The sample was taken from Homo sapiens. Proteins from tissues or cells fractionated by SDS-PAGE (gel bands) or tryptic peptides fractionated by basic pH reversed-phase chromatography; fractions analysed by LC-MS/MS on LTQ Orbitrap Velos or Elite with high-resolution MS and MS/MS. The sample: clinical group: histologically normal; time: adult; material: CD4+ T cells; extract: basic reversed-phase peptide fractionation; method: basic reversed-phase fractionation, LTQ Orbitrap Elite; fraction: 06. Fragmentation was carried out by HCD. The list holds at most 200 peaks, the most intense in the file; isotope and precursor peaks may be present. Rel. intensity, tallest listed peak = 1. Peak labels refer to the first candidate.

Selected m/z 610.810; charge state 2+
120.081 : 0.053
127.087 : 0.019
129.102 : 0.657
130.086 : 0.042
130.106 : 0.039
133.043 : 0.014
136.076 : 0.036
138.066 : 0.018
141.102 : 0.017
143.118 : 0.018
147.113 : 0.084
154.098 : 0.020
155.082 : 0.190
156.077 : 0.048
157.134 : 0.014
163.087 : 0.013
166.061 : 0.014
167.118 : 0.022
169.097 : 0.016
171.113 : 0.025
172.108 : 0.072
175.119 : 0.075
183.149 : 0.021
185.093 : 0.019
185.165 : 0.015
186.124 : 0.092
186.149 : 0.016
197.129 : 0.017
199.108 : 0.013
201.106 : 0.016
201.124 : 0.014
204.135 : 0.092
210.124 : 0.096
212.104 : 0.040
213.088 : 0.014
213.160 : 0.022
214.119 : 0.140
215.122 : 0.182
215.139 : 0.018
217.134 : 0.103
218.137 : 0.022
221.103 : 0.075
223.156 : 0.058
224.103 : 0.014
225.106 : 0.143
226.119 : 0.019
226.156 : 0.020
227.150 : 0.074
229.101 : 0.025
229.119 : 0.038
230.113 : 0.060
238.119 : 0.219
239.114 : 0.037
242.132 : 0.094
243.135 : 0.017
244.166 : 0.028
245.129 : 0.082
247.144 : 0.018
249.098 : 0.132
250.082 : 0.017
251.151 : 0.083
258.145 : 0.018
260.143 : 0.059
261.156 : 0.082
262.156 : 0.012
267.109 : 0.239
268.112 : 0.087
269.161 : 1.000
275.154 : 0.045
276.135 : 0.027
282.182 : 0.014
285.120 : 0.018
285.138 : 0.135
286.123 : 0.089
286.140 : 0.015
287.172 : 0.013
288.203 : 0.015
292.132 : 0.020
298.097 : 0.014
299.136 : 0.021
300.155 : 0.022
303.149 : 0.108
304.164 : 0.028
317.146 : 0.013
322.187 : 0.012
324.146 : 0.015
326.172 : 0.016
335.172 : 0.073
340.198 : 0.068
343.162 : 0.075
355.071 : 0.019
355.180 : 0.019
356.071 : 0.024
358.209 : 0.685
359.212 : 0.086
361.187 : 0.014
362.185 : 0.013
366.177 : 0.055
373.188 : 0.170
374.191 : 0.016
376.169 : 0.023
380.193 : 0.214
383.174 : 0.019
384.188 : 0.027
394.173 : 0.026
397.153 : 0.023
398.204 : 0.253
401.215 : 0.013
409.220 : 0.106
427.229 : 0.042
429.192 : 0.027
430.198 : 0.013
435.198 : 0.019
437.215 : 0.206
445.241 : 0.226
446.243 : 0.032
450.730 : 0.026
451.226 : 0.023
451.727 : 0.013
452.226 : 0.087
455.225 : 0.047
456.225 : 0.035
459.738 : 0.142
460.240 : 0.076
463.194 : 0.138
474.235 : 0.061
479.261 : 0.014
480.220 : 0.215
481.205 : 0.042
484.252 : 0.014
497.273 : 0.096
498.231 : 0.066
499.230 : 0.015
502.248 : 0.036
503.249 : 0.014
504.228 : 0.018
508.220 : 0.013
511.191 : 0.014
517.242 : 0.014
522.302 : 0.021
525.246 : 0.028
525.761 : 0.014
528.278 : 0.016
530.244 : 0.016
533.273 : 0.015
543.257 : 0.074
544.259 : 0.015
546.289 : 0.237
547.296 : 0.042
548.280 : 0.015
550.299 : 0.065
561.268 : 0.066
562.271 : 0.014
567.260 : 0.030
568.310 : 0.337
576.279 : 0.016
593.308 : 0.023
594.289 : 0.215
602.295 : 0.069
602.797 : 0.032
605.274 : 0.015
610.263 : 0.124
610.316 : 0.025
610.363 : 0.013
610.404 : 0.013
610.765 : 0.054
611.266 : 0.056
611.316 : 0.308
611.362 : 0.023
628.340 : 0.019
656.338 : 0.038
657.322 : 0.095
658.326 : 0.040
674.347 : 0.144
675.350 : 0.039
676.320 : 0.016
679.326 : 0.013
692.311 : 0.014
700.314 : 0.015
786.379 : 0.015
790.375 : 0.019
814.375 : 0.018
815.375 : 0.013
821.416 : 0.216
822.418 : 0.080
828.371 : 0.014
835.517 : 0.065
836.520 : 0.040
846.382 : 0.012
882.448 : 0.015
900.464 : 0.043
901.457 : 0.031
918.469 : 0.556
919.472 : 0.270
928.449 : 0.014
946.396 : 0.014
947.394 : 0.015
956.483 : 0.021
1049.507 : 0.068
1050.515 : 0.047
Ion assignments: 147.113 (y1 +K); 204.135 (y2 +G); 261.156 (y3 +G); 358.209 (y4 +P); 445.241 (y5 +S); 546.289 (y6 +T); 674.347 (y7 +Q); 821.416 (y8 +F); 918.469 (y9 +P); 459.738 (y9^2); 1049.507 (y10 +M); 172.108 (b1 +(+43.01)-K); 303.149 (b2 +M); 129.102 (y1-H2O); 130.086 (y1-NH3); 186.124 (y2-H2O); 340.198 (y4-H2O); 427.229 (y5-H2O); 214.119 (y5-H2O^2); 528.278 (y6-H2O); 656.338 (y7-H2O); 900.464 (y9-H2O); 450.730 (y9-H2O^2); 451.226 (y9-NH3^2); 285.138 (b2-H2O); 286.123 (b2-NH3); 383.174 (b3-NH3); 530.244 (b4-NH3); 657.322 (b5-H2O); 846.382 (b7-NH3); 275.154 (a2); 602.295 (precursor-NH3^2); 212.104 (internal PGG); 286.140 (internal TSP); 299.136 (internal SPGG); 317.146 (internal QTS); 343.162 (internal TSPG); 373.188 (internal PFQ); 376.169 (internal MPF); 474.235 (internal PFQT); 504.228 (internal MPFQ); 561.268 (internal PFQTS); 120.081 (imm F); 130.106 (y1-H2O M+1); 359.212 (y4 M+1); 374.191 (internal PFQ M+1); 446.243 (y5 M+1); 451.727 (y9-NH3^2 M+1); 460.240 (y9^2 M+1); 547.296 (y6 M+1); 562.271 (internal PFQTS M+1); 602.797 (precursor-NH3^2 M+1); 658.326 (b5-H2O M+1); 675.350 (y7 M+1); 822.418 (y8 M+1); 919.472 (y9 M+1); 1050.515 (y10 M+1)
Rank 1: (+43.01)-KMPFQTSPGGK
Confidence in the match: very high, 99%
Calculated mass: 1219.6019 Da; Intensity explained: 42%; Bonds covered: 10 of 10; Source protein: Methyl-CpG-binding protein 2 (MECP2, P51608); Residues: 223-233; Organism: Homo sapiens; Observed mass: 1219.605 Da